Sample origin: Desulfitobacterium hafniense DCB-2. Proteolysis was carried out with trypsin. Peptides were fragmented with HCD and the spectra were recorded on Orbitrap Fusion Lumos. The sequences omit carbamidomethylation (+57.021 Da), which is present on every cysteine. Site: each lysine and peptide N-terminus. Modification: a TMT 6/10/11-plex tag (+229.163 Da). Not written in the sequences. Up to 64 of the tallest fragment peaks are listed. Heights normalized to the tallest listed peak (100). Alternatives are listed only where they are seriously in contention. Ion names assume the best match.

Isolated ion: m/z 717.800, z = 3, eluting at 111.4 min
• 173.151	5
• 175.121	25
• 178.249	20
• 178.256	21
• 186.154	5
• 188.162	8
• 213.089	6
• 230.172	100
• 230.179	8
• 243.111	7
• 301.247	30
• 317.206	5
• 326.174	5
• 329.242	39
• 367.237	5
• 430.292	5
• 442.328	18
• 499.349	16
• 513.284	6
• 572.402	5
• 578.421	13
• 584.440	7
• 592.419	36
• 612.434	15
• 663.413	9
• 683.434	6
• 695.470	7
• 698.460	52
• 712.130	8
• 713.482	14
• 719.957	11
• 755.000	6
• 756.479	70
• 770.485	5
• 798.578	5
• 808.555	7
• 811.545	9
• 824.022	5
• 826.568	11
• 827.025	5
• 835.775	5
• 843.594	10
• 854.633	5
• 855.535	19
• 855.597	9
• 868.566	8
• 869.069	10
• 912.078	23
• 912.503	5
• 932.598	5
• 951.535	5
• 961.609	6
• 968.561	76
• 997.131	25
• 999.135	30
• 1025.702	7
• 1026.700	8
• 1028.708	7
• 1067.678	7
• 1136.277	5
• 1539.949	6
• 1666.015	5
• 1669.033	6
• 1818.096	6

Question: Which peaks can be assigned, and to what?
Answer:
| m/z | ion |
|---|---|
| 175.121 | y1 +R |
| 756.479 | y6 |
| 968.561 | y8 +PD |
| 663.413 | y9^2+ +K |
| 719.957 | y10^2+ +L |
| 1539.949 | y11 +T |
| 770.485 | y11^2+ |
| 827.025 | y12^2+ +L |
| 855.535 | y13^2+ +G |
| 912.078 | y14^2+ +I |
| 329.242 | b1 +V |
| 442.328 | b2 +I |
| 499.349 | b3 +G |
| 612.434 | b4 +L |
| 713.482 | b5 +T |
| 826.568 | b6 +L |
| 592.419 | b7^2+ +K |
| 698.460 | b9^2+ +PD |
| 755.000 | b10^2+ +L |
| 811.545 | b11^2+ +L |
| 868.566 | b12^2+ +N |
| 932.598 | b13^2+ +Q |
| 513.284 | y4-17 |
| 951.535 | y8-17 |
| 695.470 | b5-18 |
| 808.555 | b6-18 |
| 301.247 | a1 |
| 584.440 | a4 |
| 798.578 | a6 |
| 712.130 | precursor-17^3+ |
| 213.089 | int(PD) |
| 243.111 | int(NQ) |
| 326.174 | int(PDL) |
| 572.402 | int(TLK) |
| 683.434 | int(LKPD) |
| 230.172 | tag ion |
| 869.069 | b12^2+ 13C |

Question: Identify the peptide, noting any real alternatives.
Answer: VIGLTLKPDLLNQIR, probability 99%

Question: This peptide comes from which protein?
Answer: Putative pyruvate, phosphate dikinase regulatory protein (Dhaf_4252, B8FUI8), residues 194 to 208.

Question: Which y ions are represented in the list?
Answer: y1, y6, y8, y9, y10, y11, y12, y13 and y14.

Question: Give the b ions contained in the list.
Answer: b1, b2, b3, b4, b5, b6, b7, b9, b10, b11, b12 and b13.